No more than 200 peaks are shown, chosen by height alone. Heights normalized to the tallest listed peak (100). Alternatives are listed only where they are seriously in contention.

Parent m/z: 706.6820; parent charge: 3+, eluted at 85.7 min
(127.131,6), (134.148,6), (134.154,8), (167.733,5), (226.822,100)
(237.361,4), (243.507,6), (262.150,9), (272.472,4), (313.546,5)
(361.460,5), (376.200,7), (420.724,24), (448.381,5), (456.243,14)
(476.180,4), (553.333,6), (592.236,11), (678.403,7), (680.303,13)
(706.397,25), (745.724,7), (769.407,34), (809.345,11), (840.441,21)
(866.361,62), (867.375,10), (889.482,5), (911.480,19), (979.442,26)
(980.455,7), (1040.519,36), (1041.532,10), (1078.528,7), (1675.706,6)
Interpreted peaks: y2 (262.150), y5 (680.303), y6 (809.345), y7 (866.361), y8 (979.442), y9 (1078.528), b2 (553.333), b4 (769.407), b5 (840.441), b6 (911.480), b7 (1040.519), y4-NH3 (592.236), GEAW(diox) internal (476.180), reporter ion (127.131), reporter ion (134.148), reporter ion (134.154)
Peptide matches: {"(tmtpro)-TFTDAAEVIGEAW(diox)ESR": "85%"}
Mods: a TMTpro tag on the N-terminus and dioxidation on W13; Chemical formula: C86[13C]7H141N21[15N]2O33; Matched intensity: 52%; Backbone bonds with an ion: 10 of 15; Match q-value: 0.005; Measured neutral mass: 2117.024 Da

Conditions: The digest was prepared with trypsin. Source instrument: Orbitrap Fusion Lumos.